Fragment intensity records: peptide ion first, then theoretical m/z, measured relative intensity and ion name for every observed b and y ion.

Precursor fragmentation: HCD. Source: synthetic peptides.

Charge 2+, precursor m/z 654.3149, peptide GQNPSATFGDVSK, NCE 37
147.113, 14.8 "y1"
186.087, 100.0 "b2"
234.145, 32.4 "y2"
300.130, 18.7 "b3"
333.213, 24.1 "y3"
377.193, 2.1 "y7++"
397.183, 2.2 "b4"
448.240, 8.3 "y4"
504.753, 22.4 "y10++"
505.262, 43.7 "y5"
555.252, 2.7 "b6"
652.330, 40.5 "y6"
753.378, 42.4 "y7"
824.415, 36.6 "y8"
911.447, 32.7 "y9"
1008.500, 75.9 "y10"
1122.543, 7.7 "y11"

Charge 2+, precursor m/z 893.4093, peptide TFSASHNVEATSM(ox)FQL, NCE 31
132.102, 16.1 "y1"
249.123, 31.0 "b2"
260.160, 43.6 "y2"
407.229, 23.4 "y3"
487.222, 9.8 "b9++"
522.741, 9.0 "b10++"
631.283, 30.1 "b6"
745.326, 61.1 "b7"
844.395, 78.1 "b8"
973.437, 100.0 "b9"
1044.474, 61.4 "b10"
1145.522, 40.1 "b11"
1232.554, 18.6 "b12"
1379.590, 19.8 "b13"
1526.658, 19.1 "b14"

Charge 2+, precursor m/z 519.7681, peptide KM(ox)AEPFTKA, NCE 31
218.150, 100.0 "y2"
276.138, 12.4 "b2"
319.198, 39.9 "y3"
347.175, 14.7 "b3"
411.197, 7.9 "b7++"
476.217, 58.1 "b4"
563.319, 80.8 "y5"
573.270, 16.7 "b5"
692.361, 22.6 "y6"
720.339, 78.0 "b6"
763.398, 42.9 "y7"
821.386, 88.0 "b7"
910.434, 42.1 "y8"

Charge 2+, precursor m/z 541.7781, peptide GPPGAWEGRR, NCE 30
155.081, 84.0 "b2"
175.119, 58.6 "y1"
252.134, 9.9 "b3"
309.156, 4.9 "b4"
380.193, 18.6 "b5"
388.242, 31.5 "y3"
464.741, 60.6 "y8++"
513.267, 36.1 "y9++"
517.284, 4.8 "y4"
566.272, 5.8 "b6"
695.315, 17.1 "b7"
703.363, 19.7 "y5"
774.401, 4.1 "y6"
831.422, 19.4 "y7"
908.437, 34.5 "b9"
928.475, 100.0 "y8"

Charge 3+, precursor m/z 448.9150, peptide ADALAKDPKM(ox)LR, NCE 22
175.119, 0.2 "y1"
187.071, 1.9 "b2"
258.108, 1.7 "b3"
282.170, 0.4 "y4++"
288.203, 0.2 "y2"
330.697, 100.0 "y5++"
371.193, 0.7 "b4"
388.210, 0.3 "y6++"
435.238, 1.7 "y3"
442.230, 1.3 "b5"
452.258, 0.7 "y7++"
487.776, 4.1 "y8++"
544.318, 3.0 "y9++"
563.333, 0.9 "y4"
570.325, 0.6 "b6"
579.837, 5.9 "y10++"
637.350, 2.1 "y11++"
660.386, 0.5 "y5"
685.352, 31.8 "b7"
775.413, 0.2 "y6"

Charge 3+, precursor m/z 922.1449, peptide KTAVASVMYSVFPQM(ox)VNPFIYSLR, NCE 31
175.119, 22.1 "y1"
375.235, 11.6 "y3"
538.298, 38.3 "y4"
651.382, 20.2 "y5"
657.393, 18.7 "b7"
740.884, 94.0 "y12++"
788.433, 25.3 "b8"
798.451, 18.0 "y6"
814.419, 20.9 "y13++"
895.504, 100.0 "y7"
951.497, 13.9 "b9"
1009.547, 64.3 "y8"
1038.529, 15.0 "b10"
1108.615, 28.4 "y9"
1137.597, 32.7 "b11"
1284.666, 46.1 "b12"
1480.762, 42.3 "y12"

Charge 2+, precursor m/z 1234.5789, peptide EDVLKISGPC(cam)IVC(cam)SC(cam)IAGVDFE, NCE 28
148.060, 15.9 "y1"
245.077, 28.4 "b2"
295.129, 97.9 "y2"
344.145, 96.8 "b3"
410.156, 37.7 "y3"
457.229, 45.2 "b4"
509.224, 12.0 "y4"
566.246, 24.0 "y5"
585.324, 28.0 "b5"
606.818, 16.0 "b11++"
637.283, 64.0 "y6"
656.352, 18.7 "b12++"
698.408, 100.0 "b6"
736.368, 9.8 "b13++"
750.367, 18.4 "y7"
785.440, 83.7 "b7"
842.462, 38.1 "b8"
859.899, 12.0 "b15++"
910.398, 8.7 "y8"
980.470, 19.3 "b18++"
1099.545, 20.1 "b10"
1157.460, 11.5 "y10"
1212.629, 52.3 "b11"
1256.529, 11.9 "y11"
1311.698, 75.7 "b12"
1471.728, 22.6 "b13"
1558.760, 10.1 "b14"
1626.696, 8.2 "y14"
1718.791, 20.8 "b15"
1831.875, 18.3 "b16"
1902.912, 17.3 "b17"

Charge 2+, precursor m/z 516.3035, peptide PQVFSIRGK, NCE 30
147.113, 3.5 "y1"
204.134, 1.6 "y2"
226.119, 95.2 "b2"
325.187, 24.5 "b3"
360.235, 2.6 "y3"
403.748, 0.6 "y7++"
414.740, 2.1 "b7++"
467.777, 6.9 "y8++"
472.255, 3.9 "b4"
473.319, 3.4 "y4"
560.352, 18.6 "y5"
707.420, 69.5 "y6"
806.488, 100.0 "y7"
828.473, 1.3 "b7"
934.547, 24.9 "y8"

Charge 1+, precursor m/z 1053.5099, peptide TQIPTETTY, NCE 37
182.081, 7.0 "y1"
230.114, 100.0 "b2"
283.129, 17.6 "y2"
343.198, 6.8 "b3"
384.177, 7.6 "y3"
711.320, 8.3 "y6"

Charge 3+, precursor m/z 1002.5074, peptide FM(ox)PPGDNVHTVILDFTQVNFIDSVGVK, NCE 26
147.113, 4.9 "y1"
295.111, 82.3 "b2"
303.203, 22.0 "y3"
392.164, 2.5 "b3"
402.271, 3.3 "y4"
489.303, 20.6 "y5"
604.330, 22.4 "y6"
653.854, 2.7 "y12++"
662.821, 2.7 "b12++"
717.414, 13.1 "y7"
719.363, 3.6 "b13++"
776.877, 3.8 "b14++"
850.411, 4.7 "b15++"
864.483, 16.8 "y8"
900.935, 4.5 "b16++"
964.964, 3.6 "b17++"
978.525, 77.7 "y9"
1014.498, 4.1 "b18++"
1077.594, 43.1 "y10"
1205.652, 26.0 "y11"
1306.700, 26.6 "y12"
1307.679, 28.0 "y24++"
1356.206, 100.0 "y25++"
1453.769, 15.4 "y13"
1552.746, 7.2 "b14"
1568.796, 10.1 "y14"
1681.880, 4.3 "y15"
1794.964, 3.7 "y16"

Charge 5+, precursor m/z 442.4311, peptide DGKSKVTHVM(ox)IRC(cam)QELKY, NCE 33
173.056, 5.3 "b2"
182.081, 100.0 "y1"
258.642, 1.3 "b5++"
285.156, 1.7 "b8+++"
301.151, 5.1 "b3"
308.177, 3.4 "b6++"
310.176, 28.7 "y2"
358.701, 1.3 "b7++"
388.183, 8.1 "b4"
404.885, 1.6 "b11+++"
423.260, 10.2 "y3"
427.230, 23.6 "b8++"
456.919, 2.0 "b12+++"
476.764, 6.7 "b9++"
498.251, 11.3 "y11+++"
498.750, 2.5 "y7++"
516.278, 10.5 "b5"
531.934, 13.7 "y12+++"
550.282, 3.8 "b10++"
552.948, 9.3 "b14+++"
555.292, 7.4 "y8++"
564.957, 6.9 "y13+++"
595.963, 15.1 "b15+++"
628.810, 5.3 "y9++"
636.666, 3.4 "y15+++"
678.344, 6.5 "y10++"
716.394, 3.0 "b7"
746.874, 3.1 "y11++"
797.397, 2.5 "y12++"

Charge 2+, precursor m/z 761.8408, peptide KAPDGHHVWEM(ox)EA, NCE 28
200.139, 26.4 "b2"
219.098, 9.5 "y2"
366.133, 48.7 "y3"
412.219, 26.3 "b4"
421.717, 3.8 "b8++"
495.176, 15.9 "y4"
514.757, 4.9 "b9++"
579.278, 25.4 "b10++"
606.299, 21.5 "b6"
652.796, 48.3 "b11++"
662.275, 100.0 "y11++"
681.255, 34.2 "y5"
697.793, 19.7 "y12++"
717.317, 62.1 "b12++"
743.358, 21.8 "b7"
780.323, 7.0 "y6"
842.427, 67.3 "b8"
917.382, 16.2 "y7"
1028.506, 26.2 "b9"
1111.463, 18.1 "y9"
1157.549, 20.1 "b10"
1323.542, 21.8 "y11"
1394.579, 4.8 "y12"

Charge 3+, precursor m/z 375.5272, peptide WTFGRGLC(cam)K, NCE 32
147.113, 91.1 "y1"
288.134, 4.0 "b2"
307.143, 69.5 "y2"
317.179, 4.6 "y5++"
345.689, 60.2 "y6++"
409.719, 4.1 "b7++"
419.224, 100.0 "y7++"
420.228, 20.5 "y3"
469.747, 61.9 "y8++"
477.249, 22.4 "y4"
633.350, 13.2 "y5"
690.372, 91.1 "y6"
837.440, 23.1 "y7"

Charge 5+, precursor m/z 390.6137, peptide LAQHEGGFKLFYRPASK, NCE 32
147.113, 46.1 "y1"
185.128, 9.4 "b2"
201.621, 4.1 "y4++"
234.145, 17.1 "y2"
305.182, 3.8 "y3"
361.198, 33.7 "b10+++"
361.203, 33.7 "y6++"
370.554, 4.8 "y9+++"
402.235, 32.7 "y4"
410.221, 10.9 "b11+++"
419.577, 5.3 "y10+++"
434.737, 82.5 "y7++"
457.591, 13.6 "y12+++"
491.279, 57.1 "y8++"
500.605, 7.0 "y13+++"
541.293, 8.5 "b10++"
546.291, 36.6 "y14+++"
555.327, 17.4 "y9++"
558.336, 14.6 "y5"
628.861, 4.7 "y10++"
685.883, 18.6 "y12++"
721.399, 75.8 "y6"
750.404, 17.0 "y13++"
868.468, 100.0 "y7"
981.552, 37.8 "y8"
1109.647, 4.7 "y9"